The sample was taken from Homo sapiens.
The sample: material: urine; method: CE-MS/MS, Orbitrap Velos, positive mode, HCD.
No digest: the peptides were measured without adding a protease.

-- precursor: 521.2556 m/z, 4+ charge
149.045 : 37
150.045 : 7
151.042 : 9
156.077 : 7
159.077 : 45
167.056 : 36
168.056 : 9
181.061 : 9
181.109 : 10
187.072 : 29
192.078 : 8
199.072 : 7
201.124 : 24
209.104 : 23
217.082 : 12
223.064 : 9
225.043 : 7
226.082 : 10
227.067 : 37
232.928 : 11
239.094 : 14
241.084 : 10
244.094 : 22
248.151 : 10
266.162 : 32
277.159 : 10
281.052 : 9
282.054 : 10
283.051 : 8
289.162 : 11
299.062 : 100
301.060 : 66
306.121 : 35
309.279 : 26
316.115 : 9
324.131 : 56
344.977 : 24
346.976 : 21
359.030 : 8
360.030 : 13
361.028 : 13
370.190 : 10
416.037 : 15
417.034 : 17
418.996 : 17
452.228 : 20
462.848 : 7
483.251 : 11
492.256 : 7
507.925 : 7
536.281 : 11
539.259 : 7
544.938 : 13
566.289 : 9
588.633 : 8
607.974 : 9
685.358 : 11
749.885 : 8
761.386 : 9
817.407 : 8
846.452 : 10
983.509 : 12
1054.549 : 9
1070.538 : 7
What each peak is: 187.072 is b2 +DA, 324.131 is b3 +H, 452.228 is b4 +K, 539.259 is b5 +S, 566.289 is b10++, 761.386 is b13++ +FKD, 507.925 is b13+++, 244.094 is y2-H2O, 306.121 is b3-H2O, 159.077 is a2, 316.115 is int GEE
Call: DAHKSEVAHRFKDLGEEN
Posterior probability: 90%
Close rivals: none close
Mods: none
Calculated mass: 2080.9926 Da
Precursor error: +0.3 ppm
Explained intensity: 23%
Cleavages seen: 6 of 17
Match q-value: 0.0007
Protein match: Albumin (ALB, P02768)
Residues: 25-42
Order taken from the database: D1-A2, E6-R10, F11-D13, L14-N18